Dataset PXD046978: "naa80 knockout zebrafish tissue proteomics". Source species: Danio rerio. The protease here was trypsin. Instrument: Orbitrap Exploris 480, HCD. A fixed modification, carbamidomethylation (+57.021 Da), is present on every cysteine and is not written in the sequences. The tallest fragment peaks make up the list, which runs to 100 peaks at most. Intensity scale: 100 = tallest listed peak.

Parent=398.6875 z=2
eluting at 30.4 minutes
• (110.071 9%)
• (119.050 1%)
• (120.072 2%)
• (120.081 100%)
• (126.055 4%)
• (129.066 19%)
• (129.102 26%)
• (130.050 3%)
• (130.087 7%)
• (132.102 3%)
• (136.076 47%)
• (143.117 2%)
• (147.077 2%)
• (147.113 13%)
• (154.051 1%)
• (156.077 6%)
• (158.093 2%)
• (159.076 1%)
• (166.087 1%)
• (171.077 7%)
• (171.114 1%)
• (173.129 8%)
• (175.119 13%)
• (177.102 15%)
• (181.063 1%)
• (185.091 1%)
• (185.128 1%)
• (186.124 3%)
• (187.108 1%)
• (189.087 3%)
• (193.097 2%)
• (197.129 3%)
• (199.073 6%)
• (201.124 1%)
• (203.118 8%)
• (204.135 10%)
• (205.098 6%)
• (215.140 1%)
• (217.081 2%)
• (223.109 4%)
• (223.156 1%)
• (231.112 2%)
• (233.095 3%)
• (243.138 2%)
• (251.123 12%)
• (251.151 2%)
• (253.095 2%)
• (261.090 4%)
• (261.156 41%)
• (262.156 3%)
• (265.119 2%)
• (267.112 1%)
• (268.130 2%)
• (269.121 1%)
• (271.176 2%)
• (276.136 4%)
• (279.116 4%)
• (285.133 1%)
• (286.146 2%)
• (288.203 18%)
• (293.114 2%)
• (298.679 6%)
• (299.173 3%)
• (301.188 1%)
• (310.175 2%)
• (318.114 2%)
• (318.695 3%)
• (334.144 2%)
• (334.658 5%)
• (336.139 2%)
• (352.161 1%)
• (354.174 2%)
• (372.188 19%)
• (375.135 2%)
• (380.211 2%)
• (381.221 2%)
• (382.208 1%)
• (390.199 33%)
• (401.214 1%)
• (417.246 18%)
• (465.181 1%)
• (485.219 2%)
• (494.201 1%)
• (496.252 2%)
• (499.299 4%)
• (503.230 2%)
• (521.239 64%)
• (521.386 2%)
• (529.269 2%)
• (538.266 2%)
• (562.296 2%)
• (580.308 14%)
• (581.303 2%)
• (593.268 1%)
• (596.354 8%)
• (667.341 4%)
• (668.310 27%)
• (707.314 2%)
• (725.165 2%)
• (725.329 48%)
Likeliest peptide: AGFMEGGK - 99%
Calculated mass: 795.3585 Da | Explained intensity: 63% | Cleavages seen: 7 of 7 | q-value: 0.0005 | Observed mass: 795.360 Da | Termini: one end was not made by the enzyme | Residues whose order the peaks leave open: none
What each peak is: 120.081 Imm-F; 129.066 b2; 129.102 y1-H2O; 130.087 y1-NH3; 147.113 y1; 177.102 int GF-CO; 186.124 y2-H2O; 187.108 y2-NH3; 204.135 y2; 205.098 int GF; 233.095 int ME-CO; 251.123 int FM-CO; 261.090 int ME; 261.156 y3; 276.136 b3; 279.116 int FM; 318.114 int MEG; 334.658 y6²⁺; 336.139 int GFM; 372.188 y4-H2O; 375.135 int MEGG; 390.199 y4; 465.181 int GFME; 503.230 y5-H2O; 521.239 y5; 668.310 y6; 707.314 y7-H2O; 725.329 y7